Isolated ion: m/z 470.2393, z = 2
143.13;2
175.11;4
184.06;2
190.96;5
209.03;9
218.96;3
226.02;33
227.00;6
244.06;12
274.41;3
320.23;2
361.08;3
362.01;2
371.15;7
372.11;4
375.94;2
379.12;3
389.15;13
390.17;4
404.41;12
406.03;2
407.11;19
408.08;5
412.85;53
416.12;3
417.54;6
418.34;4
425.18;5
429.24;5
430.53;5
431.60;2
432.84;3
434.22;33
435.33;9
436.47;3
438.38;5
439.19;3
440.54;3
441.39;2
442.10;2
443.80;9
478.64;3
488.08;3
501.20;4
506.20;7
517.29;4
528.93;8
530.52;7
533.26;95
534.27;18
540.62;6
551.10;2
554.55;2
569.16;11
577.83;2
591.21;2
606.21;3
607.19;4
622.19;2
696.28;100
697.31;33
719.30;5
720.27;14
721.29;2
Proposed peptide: DKYVC[+57.0215]VR
Assignment confidence: confident, 99%
Mods: carbamidomethylation on C5
Intensity explained: 67%
Bonds covered: 5 of 6
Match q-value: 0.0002
From protein: Probable clathrin heavy chain (chc1, Q10161)
Location: 35-41
Fragment annotation:
y1	175.11
b2-H2O	226.02
b2	244.06
a3	379.12
b3-H2O	389.15
b3	407.11
b3 iso1	408.08
y6++	412.85
y3-H2O	416.12
y3	434.22
y3 iso1	435.33
b4	506.20
y4	533.26
y4 iso1	534.27
y5	696.28
y5 iso1	697.31

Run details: Taxonomy: Schizosaccharomyces pombe OY26. The sample: strain: oy26; material: whole cell lysate; extract: in-gel digest with AspN. The proteins had been digested by Asp-N. Measured on LTQ Orbitrap Elite (CID). Fragments were measured at unit resolution, so match them within 0.5 m/z.